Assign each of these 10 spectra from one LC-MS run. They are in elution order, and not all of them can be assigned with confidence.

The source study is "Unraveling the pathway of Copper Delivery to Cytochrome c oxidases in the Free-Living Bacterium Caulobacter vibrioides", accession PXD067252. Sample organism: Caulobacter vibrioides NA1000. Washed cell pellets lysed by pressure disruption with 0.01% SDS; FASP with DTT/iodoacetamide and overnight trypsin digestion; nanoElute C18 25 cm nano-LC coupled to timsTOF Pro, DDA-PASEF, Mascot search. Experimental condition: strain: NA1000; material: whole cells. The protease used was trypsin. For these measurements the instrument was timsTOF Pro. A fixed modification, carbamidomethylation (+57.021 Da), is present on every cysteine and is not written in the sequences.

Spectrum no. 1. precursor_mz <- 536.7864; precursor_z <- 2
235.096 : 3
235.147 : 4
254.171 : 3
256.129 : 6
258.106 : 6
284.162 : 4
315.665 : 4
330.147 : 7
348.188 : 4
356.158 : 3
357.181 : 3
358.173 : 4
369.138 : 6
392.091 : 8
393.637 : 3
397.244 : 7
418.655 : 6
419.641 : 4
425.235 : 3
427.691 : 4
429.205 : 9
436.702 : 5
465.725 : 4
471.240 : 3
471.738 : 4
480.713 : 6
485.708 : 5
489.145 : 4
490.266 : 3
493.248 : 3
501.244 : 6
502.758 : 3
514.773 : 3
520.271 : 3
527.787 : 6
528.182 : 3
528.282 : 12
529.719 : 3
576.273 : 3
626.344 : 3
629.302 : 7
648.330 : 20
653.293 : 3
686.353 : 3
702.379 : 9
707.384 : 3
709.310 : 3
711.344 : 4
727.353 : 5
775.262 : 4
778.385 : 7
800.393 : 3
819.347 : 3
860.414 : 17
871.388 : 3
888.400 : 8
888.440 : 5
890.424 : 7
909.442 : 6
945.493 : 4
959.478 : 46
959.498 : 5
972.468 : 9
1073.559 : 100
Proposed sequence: IVT(-18.01)EQTANSK
Confidence: about even, 60%
Competing matches: IVTE(-18.01)QTANSK - less likely, 30%
Protein: Inositol ABC transporter, periplasmic inositol-binding protein IbpA (ibpA, A0A0H3C834)
Species: Caulobacter vibrioides
Peak assignments, assuming the first:
235.096 : 3 unassigned
235.147 : 4 unassigned
254.171 : 3 unassigned
256.129 : 6 unassigned
258.106 : 6 unassigned
284.162 : 4 unassigned
315.665 : 4 y6-18^2
330.147 : 7 unassigned
348.188 : 4 y3
356.158 : 3 unassigned
357.181 : 3 unassigned
358.173 : 4 unassigned
369.138 : 6 unassigned
392.091 : 8 unassigned
393.637 : 3 unassigned
397.244 : 7 a4
418.655 : 6 unassigned
419.641 : 4 unassigned
425.235 : 3 b4
427.691 : 4 unassigned
429.205 : 9 unassigned
436.702 : 5 unassigned
465.725 : 4 unassigned
471.240 : 3 y9-18^2
471.738 : 4 y9-18^2 13C
480.713 : 6 unassigned
485.708 : 5 unassigned
489.145 : 4 unassigned
490.266 : 3 unassigned
493.248 : 3 unassigned
501.244 : 6 unassigned
502.758 : 3 unassigned
514.773 : 3 unassigned
520.271 : 3 y5
527.787 : 6 p-18^2
528.182 : 3 unassigned
528.282 : 12 unassigned
529.719 : 3 unassigned
576.273 : 3 unassigned
626.344 : 3 unassigned
629.302 : 7 unassigned
648.330 : 20 y6
653.293 : 3 unassigned
686.353 : 3 unassigned
702.379 : 9 unassigned
707.384 : 3 unassigned
709.310 : 3 unassigned
711.344 : 4 unassigned
727.353 : 5 unassigned
775.262 : 4 unassigned
778.385 : 7 unassigned
800.393 : 3 unassigned
819.347 : 3 unassigned
860.414 : 17 y8
871.388 : 3 unassigned
888.400 : 8 unassigned
888.440 : 5 unassigned
890.424 : 7 unassigned
909.442 : 6 b9-17
945.493 : 4 unassigned
959.478 : 46 y9
959.498 : 5 unassigned
972.468 : 9 unassigned
1073.559 : 100 unassigned

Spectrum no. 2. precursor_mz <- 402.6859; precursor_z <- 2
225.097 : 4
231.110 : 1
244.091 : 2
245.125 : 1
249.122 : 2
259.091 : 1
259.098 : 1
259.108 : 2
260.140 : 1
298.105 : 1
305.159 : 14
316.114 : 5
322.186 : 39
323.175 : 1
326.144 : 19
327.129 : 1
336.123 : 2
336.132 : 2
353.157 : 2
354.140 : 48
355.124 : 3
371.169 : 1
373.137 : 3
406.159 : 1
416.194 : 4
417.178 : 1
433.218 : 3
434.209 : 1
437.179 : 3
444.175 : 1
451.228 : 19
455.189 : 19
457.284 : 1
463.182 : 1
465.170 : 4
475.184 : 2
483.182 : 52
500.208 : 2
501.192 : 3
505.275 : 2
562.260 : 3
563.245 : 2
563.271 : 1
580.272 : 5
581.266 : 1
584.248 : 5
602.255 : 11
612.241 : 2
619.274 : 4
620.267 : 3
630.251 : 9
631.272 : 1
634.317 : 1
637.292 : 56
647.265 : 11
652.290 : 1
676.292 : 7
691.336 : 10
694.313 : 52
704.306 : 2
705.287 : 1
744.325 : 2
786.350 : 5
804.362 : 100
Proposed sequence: unassigned

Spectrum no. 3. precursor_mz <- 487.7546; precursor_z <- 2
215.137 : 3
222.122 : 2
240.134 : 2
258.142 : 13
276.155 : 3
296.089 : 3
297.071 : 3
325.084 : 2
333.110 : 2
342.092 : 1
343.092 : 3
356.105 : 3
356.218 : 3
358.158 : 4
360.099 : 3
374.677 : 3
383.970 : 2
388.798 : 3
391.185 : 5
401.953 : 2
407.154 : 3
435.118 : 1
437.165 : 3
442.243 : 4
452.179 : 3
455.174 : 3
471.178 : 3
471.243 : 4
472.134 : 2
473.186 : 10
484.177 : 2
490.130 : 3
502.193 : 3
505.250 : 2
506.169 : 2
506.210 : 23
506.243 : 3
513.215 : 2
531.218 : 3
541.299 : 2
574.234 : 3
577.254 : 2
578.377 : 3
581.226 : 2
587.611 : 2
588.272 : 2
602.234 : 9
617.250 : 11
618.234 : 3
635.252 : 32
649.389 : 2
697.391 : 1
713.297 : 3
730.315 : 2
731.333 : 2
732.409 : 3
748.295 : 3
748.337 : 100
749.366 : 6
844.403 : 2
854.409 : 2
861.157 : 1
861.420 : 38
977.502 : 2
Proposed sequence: ILIEDDEK
Confidence: almost certain, 99%
Modified residues: none
Theoretical neutral mass: 973.4968 Da
Mass error: -2.2 ppm
Bonds covered: 6 of 7
Protein: Two-component response regulator protein (CCNA_01845, A0A0H3C8Y0)
Species: Caulobacter vibrioides
Order not fixed by the main ion series: E7-K8
Peak assignments:
215.137 : 3 unassigned
222.122 : 2 unassigned
240.134 : 2 unassigned
258.142 : 13 y2-18
276.155 : 3 y2
296.089 : 3 unassigned
297.071 : 3 unassigned
325.084 : 2 unassigned
333.110 : 2 unassigned
342.092 : 1 unassigned
343.092 : 3 unassigned
356.105 : 3 unassigned
356.218 : 3 internal-LIE
358.158 : 4 unassigned
360.099 : 3 unassigned
374.677 : 3 unassigned
383.970 : 2 unassigned
388.798 : 3 unassigned
391.185 : 5 y3
401.953 : 2 unassigned
407.154 : 3 unassigned
435.118 : 1 unassigned
437.165 : 3 unassigned
442.243 : 4 unassigned
452.179 : 3 unassigned
455.174 : 3 unassigned
471.178 : 3 unassigned
471.243 : 4 internal-LIED
472.134 : 2 unassigned
473.186 : 10 internal-IEDD
484.177 : 2 unassigned
490.130 : 3 unassigned
502.193 : 3 unassigned
505.250 : 2 unassigned
506.169 : 2 unassigned
506.210 : 23 y4
506.243 : 3 unassigned
513.215 : 2 unassigned
531.218 : 3 unassigned
541.299 : 2 unassigned
574.234 : 3 unassigned
577.254 : 2 unassigned
578.377 : 3 unassigned
581.226 : 2 unassigned
587.611 : 2 unassigned
588.272 : 2 unassigned
602.234 : 9 unassigned
617.250 : 11 unassigned
618.234 : 3 unassigned
635.252 : 32 y5
649.389 : 2 unassigned
697.391 : 1 unassigned
713.297 : 3 unassigned
730.315 : 2 unassigned
731.333 : 2 unassigned
732.409 : 3 unassigned
748.295 : 3 unassigned
748.337 : 100 y6
749.366 : 6 unassigned
844.403 : 2 unassigned
854.409 : 2 unassigned
861.157 : 1 unassigned
861.420 : 38 y7
977.502 : 2 unassigned

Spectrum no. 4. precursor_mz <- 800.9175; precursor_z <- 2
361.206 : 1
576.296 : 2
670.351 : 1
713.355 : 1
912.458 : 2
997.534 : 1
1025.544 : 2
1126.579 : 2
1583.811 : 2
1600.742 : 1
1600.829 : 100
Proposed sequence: AVGDRVDAQITNVDK
Confidence: highly likely, 90%
Modified residues: none
Theoretical neutral mass: 1599.8216 Da
Mass error: -0.7 ppm
Bonds covered: 6 of 14
Protein: 30S ribosomal protein S1 (CCNA_03702, A0A0H3CCW5)
Species: Caulobacter vibrioides
Order not fixed by the main ion series: A1-D7, A8-Q9, D14-K15
Peak assignments:
361.206 : 1 y3
576.296 : 2 y5
670.351 : 1 b13^2
713.355 : 1 b7
912.458 : 2 b9
997.534 : 1 unassigned
1025.544 : 2 unassigned
1126.579 : 2 b11
1583.811 : 2 unassigned
1600.742 : 1 unassigned
1600.829 : 100 p

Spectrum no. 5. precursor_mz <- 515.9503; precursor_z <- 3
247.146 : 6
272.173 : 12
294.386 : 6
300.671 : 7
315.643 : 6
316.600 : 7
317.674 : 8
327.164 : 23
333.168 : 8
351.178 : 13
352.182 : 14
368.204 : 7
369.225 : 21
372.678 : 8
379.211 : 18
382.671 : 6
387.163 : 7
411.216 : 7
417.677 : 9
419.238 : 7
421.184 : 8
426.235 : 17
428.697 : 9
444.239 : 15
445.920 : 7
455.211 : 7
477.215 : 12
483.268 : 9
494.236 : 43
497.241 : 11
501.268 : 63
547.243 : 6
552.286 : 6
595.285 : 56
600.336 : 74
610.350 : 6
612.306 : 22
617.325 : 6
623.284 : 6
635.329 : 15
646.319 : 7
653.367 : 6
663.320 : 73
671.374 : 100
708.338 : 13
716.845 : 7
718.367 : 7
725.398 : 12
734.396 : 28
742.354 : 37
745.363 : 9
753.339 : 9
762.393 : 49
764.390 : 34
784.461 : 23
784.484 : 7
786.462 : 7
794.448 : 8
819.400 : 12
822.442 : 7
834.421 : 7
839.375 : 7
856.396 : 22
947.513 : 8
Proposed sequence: VNHPSQVLAVGDT(-18.01)VK
Confidence: about even, 60%
Competing matches: VNHPSQVLAVGD(-18.01)TVK - less likely, 25%
Protein: 30S ribosomal protein S1 (CCNA_03702, A0A0H3CCW5)
Species: Caulobacter vibrioides
Peak assignments, assuming the first:
247.146 : 6 unassigned
272.173 : 12 unassigned
294.386 : 6 unassigned
300.671 : 7 y6^2
315.643 : 6 unassigned
316.600 : 7 unassigned
317.674 : 8 unassigned
327.164 : 23 unassigned
333.168 : 8 b3-18
351.178 : 13 b3
352.182 : 14 unassigned
368.204 : 7 unassigned
369.225 : 21 unassigned
372.678 : 8 unassigned
379.211 : 18 unassigned
382.671 : 6 unassigned
387.163 : 7 unassigned
411.216 : 7 unassigned
417.677 : 9 unassigned
419.238 : 7 unassigned
421.184 : 8 unassigned
426.235 : 17 y4-18
428.697 : 9 unassigned
444.239 : 15 unassigned
445.920 : 7 unassigned
455.211 : 7 unassigned
477.215 : 12 unassigned
483.268 : 9 unassigned
494.236 : 43 unassigned
497.241 : 11 unassigned
501.268 : 63 y5
547.243 : 6 unassigned
552.286 : 6 unassigned
595.285 : 56 unassigned
600.336 : 74 y6
610.350 : 6 unassigned
612.306 : 22 unassigned
617.325 : 6 unassigned
623.284 : 6 unassigned
635.329 : 15 a6
646.319 : 7 unassigned
653.367 : 6 y7-18
663.320 : 73 b6
671.374 : 100 y7
708.338 : 13 unassigned
716.845 : 7 unassigned
718.367 : 7 unassigned
725.398 : 12 unassigned
734.396 : 28 a7
742.354 : 37 unassigned
745.363 : 9 b7-17
753.339 : 9 unassigned
762.393 : 49 b7
764.390 : 34 unassigned
784.461 : 23 y8
784.484 : 7 unassigned
786.462 : 7 unassigned
794.448 : 8 unassigned
819.400 : 12 unassigned
822.442 : 7 unassigned
834.421 : 7 unassigned
839.375 : 7 unassigned
856.396 : 22 unassigned
947.513 : 8 unassigned

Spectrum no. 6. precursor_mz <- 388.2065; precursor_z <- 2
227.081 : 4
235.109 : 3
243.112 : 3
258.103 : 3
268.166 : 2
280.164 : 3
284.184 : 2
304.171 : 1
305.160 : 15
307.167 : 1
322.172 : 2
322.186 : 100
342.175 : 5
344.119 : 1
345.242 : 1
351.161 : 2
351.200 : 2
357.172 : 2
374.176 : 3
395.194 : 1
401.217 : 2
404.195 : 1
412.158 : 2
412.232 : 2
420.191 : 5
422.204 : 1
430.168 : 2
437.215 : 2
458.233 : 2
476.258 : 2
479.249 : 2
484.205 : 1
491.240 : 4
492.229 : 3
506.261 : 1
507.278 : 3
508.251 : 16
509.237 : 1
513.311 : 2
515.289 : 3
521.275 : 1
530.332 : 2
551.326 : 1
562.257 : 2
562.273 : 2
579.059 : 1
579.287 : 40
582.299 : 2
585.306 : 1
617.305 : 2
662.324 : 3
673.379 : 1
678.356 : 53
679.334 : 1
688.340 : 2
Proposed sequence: PVAADFR
Confidence: almost certain, 99%
Modified residues: none
Theoretical neutral mass: 774.4024 Da
Mass error: -5.1 ppm
Bonds covered: 5 of 6
Protein: Exopolyphosphatase (ppx1, A0A0H3C928)
Species: Caulobacter vibrioides
Order not fixed by the main ion series: F6-R7
Peak assignments:
227.081 : 4 unassigned
235.109 : 3 unassigned
243.112 : 3 unassigned
258.103 : 3 unassigned
268.166 : 2 b3
280.164 : 3 unassigned
284.184 : 2 unassigned
304.171 : 1 unassigned
305.160 : 15 y2-17
307.167 : 1 unassigned
322.172 : 2 unassigned
322.186 : 100 y2
342.175 : 5 unassigned
344.119 : 1 unassigned
345.242 : 1 unassigned
351.161 : 2 unassigned
351.200 : 2 unassigned
357.172 : 2 unassigned
374.176 : 3 unassigned
395.194 : 1 unassigned
401.217 : 2 unassigned
404.195 : 1 unassigned
412.158 : 2 unassigned
412.232 : 2 unassigned
420.191 : 5 y3-17
422.204 : 1 unassigned
430.168 : 2 unassigned
437.215 : 2 y3
458.233 : 2 unassigned
476.258 : 2 unassigned
479.249 : 2 unassigned
484.205 : 1 unassigned
491.240 : 4 unassigned
492.229 : 3 unassigned
506.261 : 1 unassigned
507.278 : 3 unassigned
508.251 : 16 y4
509.237 : 1 unassigned
513.311 : 2 unassigned
515.289 : 3 unassigned
521.275 : 1 unassigned
530.332 : 2 unassigned
551.326 : 1 unassigned
562.257 : 2 y5-17
562.273 : 2 unassigned
579.059 : 1 unassigned
579.287 : 40 y5
582.299 : 2 unassigned
585.306 : 1 unassigned
617.305 : 2 unassigned
662.324 : 3 unassigned
673.379 : 1 unassigned
678.356 : 53 y6
679.334 : 1 unassigned
688.340 : 2 unassigned

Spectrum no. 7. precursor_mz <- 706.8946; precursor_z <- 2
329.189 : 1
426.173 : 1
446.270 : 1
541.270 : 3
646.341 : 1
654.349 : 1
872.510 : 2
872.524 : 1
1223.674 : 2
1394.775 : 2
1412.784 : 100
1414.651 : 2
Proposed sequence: ATRPDLLAELSAR
Confidence: highly likely, 90%
Modified residues: none
Theoretical neutral mass: 1411.7783 Da
Mass error: -2.6 ppm
Bonds covered: 5 of 12
Protein: N-succinylarginine dihydrolase 1 (astB1, Q9AAL4)
Species: Caulobacter vibrioides
Order not fixed by the main ion series: A1-R3, P4-D5, A8-E9, L10-R13
Peak assignments:
329.189 : 1 b3
426.173 : 1 unassigned
446.270 : 1 y4
541.270 : 3 b5
646.341 : 1 y6
654.349 : 1 b6
872.510 : 2 unassigned
872.524 : 1 y8
1223.674 : 2 y11-17
1394.775 : 2 unassigned
1412.784 : 100 unassigned
1414.651 : 2 unassigned

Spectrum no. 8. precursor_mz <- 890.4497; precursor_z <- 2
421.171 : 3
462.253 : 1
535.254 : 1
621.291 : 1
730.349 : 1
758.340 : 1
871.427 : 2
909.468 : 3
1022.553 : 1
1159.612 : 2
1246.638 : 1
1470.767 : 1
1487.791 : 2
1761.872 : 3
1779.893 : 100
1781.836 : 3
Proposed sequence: YEQLSHLGGYGLSVEK
Confidence: highly likely, 90%
Modified residues: none
Theoretical neutral mass: 1778.8839 Da
Mass error: +0.5 ppm
Bonds covered: 7 of 15
Protein: Dihydrolipoyl dehydrogenase (CCNA_01805, A0A0H3C955)
Species: Caulobacter vibrioides
Order not fixed by the main ion series: Y1-E2, G8-L12, S13-K16
Peak assignments:
421.171 : 3 b3
462.253 : 1 y4
535.254 : 1 unassigned
621.291 : 1 b5
730.349 : 1 a6
758.340 : 1 b6
871.427 : 2 b7
909.468 : 3 y9
1022.553 : 1 y10
1159.612 : 2 y11
1246.638 : 1 y12
1470.767 : 1 y14-17
1487.791 : 2 y14
1761.872 : 3 unassigned
1779.893 : 100 p
1781.836 : 3 unassigned

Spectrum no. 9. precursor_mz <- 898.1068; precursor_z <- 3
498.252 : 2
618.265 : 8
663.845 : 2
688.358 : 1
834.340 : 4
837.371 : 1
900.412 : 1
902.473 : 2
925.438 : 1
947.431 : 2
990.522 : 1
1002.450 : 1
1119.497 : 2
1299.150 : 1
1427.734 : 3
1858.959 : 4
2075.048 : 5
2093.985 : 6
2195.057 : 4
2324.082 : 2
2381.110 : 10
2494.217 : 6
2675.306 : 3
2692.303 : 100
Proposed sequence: PTLGETFRPPTQTFATITDPCDAR
Confidence: highly likely, 90%
Modified residues: only the fixed ones
Theoretical neutral mass: 2691.2963 Da
Mass error: +0.9 ppm
Bonds covered: 10 of 23
Protein: TonB-dependent outer membrane receptor ChvT (chvT, A0A0H3CCA6)
Species: Caulobacter vibrioides
Order not fixed by the main ion series: P1-T2, F7-R8, P9-F14, A15-T16, T18-D19, P20-R24
Peak assignments:
498.252 : 2 b5
618.265 : 8 y5
663.845 : 2 unassigned
688.358 : 1 unassigned
834.340 : 4 y7
837.371 : 1 unassigned
900.412 : 1 unassigned
902.473 : 2 b8
925.438 : 1 unassigned
947.431 : 2 y8
990.522 : 1 unassigned
1002.450 : 1 unassigned
1119.497 : 2 y10
1299.150 : 1 unassigned
1427.734 : 3 unassigned
1858.959 : 4 b17
2075.048 : 5 b19
2093.985 : 6 y18
2195.057 : 4 y19
2324.082 : 2 y20
2381.110 : 10 y21
2494.217 : 6 y22
2675.306 : 3 unassigned
2692.303 : 100 p

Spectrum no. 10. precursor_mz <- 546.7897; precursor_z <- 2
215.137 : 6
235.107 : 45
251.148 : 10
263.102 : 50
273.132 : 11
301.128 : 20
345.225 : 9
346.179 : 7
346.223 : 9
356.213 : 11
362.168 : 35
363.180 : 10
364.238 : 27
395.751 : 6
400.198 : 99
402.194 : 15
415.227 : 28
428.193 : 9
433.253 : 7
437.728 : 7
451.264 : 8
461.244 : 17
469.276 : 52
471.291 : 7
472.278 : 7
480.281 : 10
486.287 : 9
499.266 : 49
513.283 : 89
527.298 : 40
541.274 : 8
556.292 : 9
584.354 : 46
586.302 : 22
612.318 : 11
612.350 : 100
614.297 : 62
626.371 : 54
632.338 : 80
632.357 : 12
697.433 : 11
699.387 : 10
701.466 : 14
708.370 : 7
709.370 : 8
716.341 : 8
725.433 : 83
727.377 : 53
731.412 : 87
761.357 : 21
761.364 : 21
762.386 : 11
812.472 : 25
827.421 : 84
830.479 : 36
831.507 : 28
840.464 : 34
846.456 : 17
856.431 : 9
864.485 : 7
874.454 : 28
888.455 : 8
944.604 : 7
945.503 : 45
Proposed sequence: FDVVYHLLS
Confidence: almost certain, 99%
Modified residues: none
Theoretical neutral mass: 1091.5651 Da
Mass error: -0.3 ppm
Bonds covered: 7 of 8
Protein: NADH-quinone oxidoreductase subunit C (nuoC, Q9A6X2)
Species: Caulobacter vibrioides
Order not fixed by the main ion series: L8-S9
Peak assignments:
215.137 : 6 unassigned
235.107 : 45 a2
251.148 : 10 unassigned
263.102 : 50 b2
273.132 : 11 unassigned
301.128 : 20 unassigned
345.225 : 9 unassigned
346.179 : 7 unassigned
346.223 : 9 unassigned
356.213 : 11 unassigned
362.168 : 35 b3
363.180 : 10 unassigned
364.238 : 27 internal-HLL
395.751 : 6 unassigned
400.198 : 99 internal-VYH
402.194 : 15 unassigned
415.227 : 28 unassigned
428.193 : 9 unassigned
433.253 : 7 unassigned
437.728 : 7 b7^2
451.264 : 8 y4-18
461.244 : 17 b4
469.276 : 52 y4
471.291 : 7 unassigned
472.278 : 7 unassigned
480.281 : 10 unassigned
486.287 : 9 unassigned
499.266 : 49 internal-VVYH
513.283 : 89 internal-VYHL
527.298 : 40 internal-YHLL
541.274 : 8 unassigned
556.292 : 9 unassigned
584.354 : 46 unassigned
586.302 : 22 unassigned
612.318 : 11 unassigned
612.350 : 100 unassigned
614.297 : 62 unassigned
626.371 : 54 unassigned
632.338 : 80 y5
632.357 : 12 unassigned
697.433 : 11 unassigned
699.387 : 10 unassigned
701.466 : 14 unassigned
708.370 : 7 unassigned
709.370 : 8 unassigned
716.341 : 8 unassigned
725.433 : 83 unassigned
727.377 : 53 unassigned
731.412 : 87 y6
761.357 : 21 unassigned
761.364 : 21 b6
762.386 : 11 unassigned
812.472 : 25 y7-18
827.421 : 84 unassigned
830.479 : 36 y7
831.507 : 28 unassigned
840.464 : 34 unassigned
846.456 : 17 a7
856.431 : 9 b7-18
864.485 : 7 unassigned
874.454 : 28 b7
888.455 : 8 unassigned
944.604 : 7 unassigned
945.503 : 45 y8